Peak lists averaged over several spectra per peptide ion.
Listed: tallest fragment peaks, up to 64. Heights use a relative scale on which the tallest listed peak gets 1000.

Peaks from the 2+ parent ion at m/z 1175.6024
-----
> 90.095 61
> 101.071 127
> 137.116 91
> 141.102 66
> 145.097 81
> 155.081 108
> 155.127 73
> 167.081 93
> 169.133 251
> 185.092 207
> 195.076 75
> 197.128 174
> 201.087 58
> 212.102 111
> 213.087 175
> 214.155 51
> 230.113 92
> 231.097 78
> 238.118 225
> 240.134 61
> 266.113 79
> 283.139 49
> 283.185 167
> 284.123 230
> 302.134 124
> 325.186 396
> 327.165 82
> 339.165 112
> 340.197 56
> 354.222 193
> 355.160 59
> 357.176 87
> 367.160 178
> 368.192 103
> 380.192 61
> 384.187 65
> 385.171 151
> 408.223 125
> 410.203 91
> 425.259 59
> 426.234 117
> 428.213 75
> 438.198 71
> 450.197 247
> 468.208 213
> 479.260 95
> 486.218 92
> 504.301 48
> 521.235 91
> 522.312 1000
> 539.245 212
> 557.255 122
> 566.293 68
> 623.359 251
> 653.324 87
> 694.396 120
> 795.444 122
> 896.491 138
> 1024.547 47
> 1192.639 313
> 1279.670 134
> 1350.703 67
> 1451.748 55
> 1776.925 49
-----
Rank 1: ETATTAPVQTASPAQTTATPAAGAK(+8)
Assignment confidence: 99%
Formula: C92[13C]6H164N26[15N]2O38; Monoisotopic mass: 2349.1903 Da; Protein match: Cell division protein DamX (damX, P11557); Protein's organism: Escherichia coli; Order taken from the database: E1-T2, T4-Q9, P13-A14, G23-A24
Marked peaks: 101.071 imm(Q); 137.116 y1-H2O; 155.127 y1; 167.081 internal SP-H2O; 169.133 internal PV-CO; 185.092 internal SP; 197.128 internal PV; 212.102 internal QT-H2O; 213.087 b2-H2O; 230.113 internal QT; 231.097 b2; 240.134 internal PAA; 283.185 y3; 284.123 b3-H2O; 302.134 b3; 325.186 internal PVQ; 327.165 internal ASPA; 354.222 y4; 357.176 internal TASP; 368.192 internal PAAGA; 384.187 internal SPAQ; 385.171 b4-H2O; 425.259 y5; 426.234 internal PVQT; 486.218 b5-H2O; 522.312 y6; 557.255 b6-H2O; 623.359 y7; 694.396 y8; 795.444 y9; 896.491 y10; 1024.547 y11; 1192.639 y13; 1279.670 y14; 1350.703 y15; 1451.748 y16

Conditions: The sample was prepared from Escherichia coli. Method used for fragmentation: HCD.